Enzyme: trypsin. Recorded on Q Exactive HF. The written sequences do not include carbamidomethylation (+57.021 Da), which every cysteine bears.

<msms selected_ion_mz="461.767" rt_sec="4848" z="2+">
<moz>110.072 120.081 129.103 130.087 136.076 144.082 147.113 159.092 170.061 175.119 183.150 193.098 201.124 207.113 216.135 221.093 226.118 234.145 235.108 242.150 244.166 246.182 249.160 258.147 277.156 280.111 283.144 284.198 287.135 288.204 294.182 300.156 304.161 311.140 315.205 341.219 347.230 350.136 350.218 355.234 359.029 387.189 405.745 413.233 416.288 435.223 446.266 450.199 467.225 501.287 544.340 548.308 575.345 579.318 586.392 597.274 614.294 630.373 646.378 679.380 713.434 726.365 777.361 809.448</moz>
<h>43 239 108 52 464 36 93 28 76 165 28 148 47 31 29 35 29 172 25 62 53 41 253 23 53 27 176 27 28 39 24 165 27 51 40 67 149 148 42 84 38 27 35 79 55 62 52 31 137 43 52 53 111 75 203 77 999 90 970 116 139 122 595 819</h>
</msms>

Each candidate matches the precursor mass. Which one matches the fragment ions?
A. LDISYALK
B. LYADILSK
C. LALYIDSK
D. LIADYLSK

Best fit: B
b and y ion matches: 2 for A, 7 for B, 3 for C and 5 for D.

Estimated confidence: 0.99
Fragment matches: 646.378 y6+ | 809.448 y7+ | 136.076 Y immonium | 249.160 a2+ | 234.145 y2+ | 300.156 internal-ADI | 347.230 y3+ | 350.136 internal-YAD | 575.345 y5+ | 129.103 y1-H2O+ | 147.113 y1+ | 277.156 b2+ | 130.087 y1-NH3+ | 216.135 y2-H2O+